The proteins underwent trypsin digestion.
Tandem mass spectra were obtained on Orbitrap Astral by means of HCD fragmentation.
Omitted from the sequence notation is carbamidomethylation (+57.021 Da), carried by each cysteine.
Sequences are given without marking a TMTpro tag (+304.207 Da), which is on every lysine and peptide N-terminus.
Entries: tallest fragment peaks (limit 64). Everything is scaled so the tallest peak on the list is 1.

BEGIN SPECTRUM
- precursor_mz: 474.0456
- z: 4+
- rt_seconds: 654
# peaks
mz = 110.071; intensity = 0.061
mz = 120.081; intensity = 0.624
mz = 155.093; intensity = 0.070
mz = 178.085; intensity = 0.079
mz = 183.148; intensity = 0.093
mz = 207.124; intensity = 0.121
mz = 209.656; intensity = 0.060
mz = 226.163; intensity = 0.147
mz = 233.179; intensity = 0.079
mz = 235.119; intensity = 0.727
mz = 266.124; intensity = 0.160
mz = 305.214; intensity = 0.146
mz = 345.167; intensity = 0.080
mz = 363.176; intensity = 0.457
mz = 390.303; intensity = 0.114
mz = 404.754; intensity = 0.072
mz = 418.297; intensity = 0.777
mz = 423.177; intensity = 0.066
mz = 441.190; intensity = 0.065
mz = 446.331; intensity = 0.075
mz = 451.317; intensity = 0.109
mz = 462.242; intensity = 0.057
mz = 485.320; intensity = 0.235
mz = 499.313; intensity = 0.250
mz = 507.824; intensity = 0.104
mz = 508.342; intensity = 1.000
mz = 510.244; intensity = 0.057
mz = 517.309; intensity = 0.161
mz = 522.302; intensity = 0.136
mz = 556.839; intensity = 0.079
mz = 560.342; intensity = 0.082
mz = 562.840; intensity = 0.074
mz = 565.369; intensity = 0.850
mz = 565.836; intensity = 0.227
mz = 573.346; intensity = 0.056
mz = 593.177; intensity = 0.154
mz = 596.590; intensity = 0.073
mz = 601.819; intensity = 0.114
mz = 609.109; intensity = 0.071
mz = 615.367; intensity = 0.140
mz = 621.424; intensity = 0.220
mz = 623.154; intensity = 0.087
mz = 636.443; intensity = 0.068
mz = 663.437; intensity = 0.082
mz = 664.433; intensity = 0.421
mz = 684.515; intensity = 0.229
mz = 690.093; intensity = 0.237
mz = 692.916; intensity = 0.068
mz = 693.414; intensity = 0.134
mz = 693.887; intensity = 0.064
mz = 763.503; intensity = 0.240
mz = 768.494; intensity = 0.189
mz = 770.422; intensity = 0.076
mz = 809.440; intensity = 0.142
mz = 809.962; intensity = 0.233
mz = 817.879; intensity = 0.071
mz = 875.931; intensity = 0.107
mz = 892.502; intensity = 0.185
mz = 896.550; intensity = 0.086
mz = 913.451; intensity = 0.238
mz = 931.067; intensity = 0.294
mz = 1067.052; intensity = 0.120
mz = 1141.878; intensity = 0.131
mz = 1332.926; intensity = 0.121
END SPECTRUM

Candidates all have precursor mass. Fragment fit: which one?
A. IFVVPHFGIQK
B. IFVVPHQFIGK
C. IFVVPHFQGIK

Result: B, IFVVPHQFIGK. Matches (b and y ions) = 11 for A, 15 for B and 12 for C.

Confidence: 99%
Explained peaks: 110.071 -> H immonium, 120.081 -> F immonium, 207.124 -> int(PH-CO), 226.163 -> y1++, 235.119 -> int(PH), 266.124 -> int(HQ), 305.214 -> cleaved tag, 363.176 -> int(PHQ), 390.303 -> a1+, 418.297 -> b1+, 451.317 -> y1+, 462.242 -> int(VPHQ), 499.313 -> b6++, 508.342 -> y2+, 510.244 -> int(PHQF), 517.309 -> y6++, 565.369 -> b2+, 565.836 -> y7++, 615.367 -> y8++, 621.424 -> y3+, 636.443 -> a3+, 664.433 -> b3+, 693.414 -> b9++, 763.503 -> b4+, 768.494 -> y4+, 896.550 -> y5+